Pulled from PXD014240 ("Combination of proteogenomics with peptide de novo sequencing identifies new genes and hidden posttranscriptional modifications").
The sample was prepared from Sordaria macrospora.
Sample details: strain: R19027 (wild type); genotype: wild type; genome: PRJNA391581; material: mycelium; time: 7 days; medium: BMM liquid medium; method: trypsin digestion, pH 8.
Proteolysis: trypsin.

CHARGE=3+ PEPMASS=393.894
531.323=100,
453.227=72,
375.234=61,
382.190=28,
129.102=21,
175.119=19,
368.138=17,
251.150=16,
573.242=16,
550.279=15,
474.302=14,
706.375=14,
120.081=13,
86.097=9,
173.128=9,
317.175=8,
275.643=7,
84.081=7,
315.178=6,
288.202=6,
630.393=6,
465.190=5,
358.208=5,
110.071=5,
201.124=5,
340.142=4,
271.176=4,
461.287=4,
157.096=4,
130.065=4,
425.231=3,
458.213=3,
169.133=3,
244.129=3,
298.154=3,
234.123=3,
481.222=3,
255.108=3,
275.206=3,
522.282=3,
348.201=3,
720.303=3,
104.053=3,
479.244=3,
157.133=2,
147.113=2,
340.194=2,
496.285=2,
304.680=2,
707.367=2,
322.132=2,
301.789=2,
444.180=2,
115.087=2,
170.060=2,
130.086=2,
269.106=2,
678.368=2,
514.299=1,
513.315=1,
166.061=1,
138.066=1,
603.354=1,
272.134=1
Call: LHMAPVGVSIR - confident
Modifications: none
Molecular formula: C52H90N16O13S
Matched intensity: 76%
Bonds covered: 9 of 10
Protein: DNA topoisomerase I (SMACR_04614, A0A8S8ZYZ8)
Location: 40-50
Marked peaks:
ion	m/z
Imm-L/I	86.097
Imm-M	104.053
Imm-H	110.071
VG-28 internal	129.102
VG internal	157.096
SI-28 internal	173.128
y1	175.119
SI internal	201.124
GVS internal	244.129
b2	251.150
HM internal	269.106
y2-17	271.176
b5^2	275.643
y2	288.202
HMA internal	340.142
y3-17	358.208
y3	375.234
b3	382.190
a4	425.231
b4	453.227
y4	474.302
y5-18	513.315
y5-17	514.299
a5	522.282
y5	531.323
b5	550.279
y6	630.393
b7	706.375
Probably co-isolated: DRWDFWKK, charge 3, m/z 394.20; its peaks: y1 147.113, b2 272.134, y2 275.206, b3 458.213, y3 461.287, b4 573.242, b5 720.303